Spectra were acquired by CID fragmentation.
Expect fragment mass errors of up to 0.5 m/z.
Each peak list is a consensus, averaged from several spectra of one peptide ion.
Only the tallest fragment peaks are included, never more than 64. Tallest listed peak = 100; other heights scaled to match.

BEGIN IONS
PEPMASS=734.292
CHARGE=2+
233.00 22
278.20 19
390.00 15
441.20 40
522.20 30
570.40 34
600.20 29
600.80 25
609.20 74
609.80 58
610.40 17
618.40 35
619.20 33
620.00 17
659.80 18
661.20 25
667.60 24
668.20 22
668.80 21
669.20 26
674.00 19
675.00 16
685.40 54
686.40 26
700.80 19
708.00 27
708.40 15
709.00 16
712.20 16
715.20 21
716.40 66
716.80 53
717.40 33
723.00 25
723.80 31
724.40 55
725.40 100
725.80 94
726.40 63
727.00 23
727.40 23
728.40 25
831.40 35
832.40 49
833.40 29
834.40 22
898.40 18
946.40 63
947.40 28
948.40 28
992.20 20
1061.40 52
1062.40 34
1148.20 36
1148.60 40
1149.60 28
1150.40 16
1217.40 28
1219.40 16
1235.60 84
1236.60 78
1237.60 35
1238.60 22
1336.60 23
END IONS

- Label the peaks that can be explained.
  y2 +MK at 278.20, y3 +Y at 441.20, y4 +E at 570.40, y5 +D at 685.40, y6 +F at 832.40, y7 +N at 946.40, y8 +D at 1061.40, y9 +S at 1148.60, y10 +S at 1235.60, y10 2+ at 618.40, y11 +T at 1336.60, b2 +MT at 233.00, b5 +SSD at 522.20, b8 +NFD at 898.40, precursor-H2O 2+ at 725.40, y5 iso1 at 686.40, y6 iso1 at 833.40, y7 iso1 at 947.40, y8 iso1 at 1062.40, y9 iso1 at 1149.60, y10 iso1 at 1236.60

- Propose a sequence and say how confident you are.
  MTSSDNFDEYMK
Probability: 0.99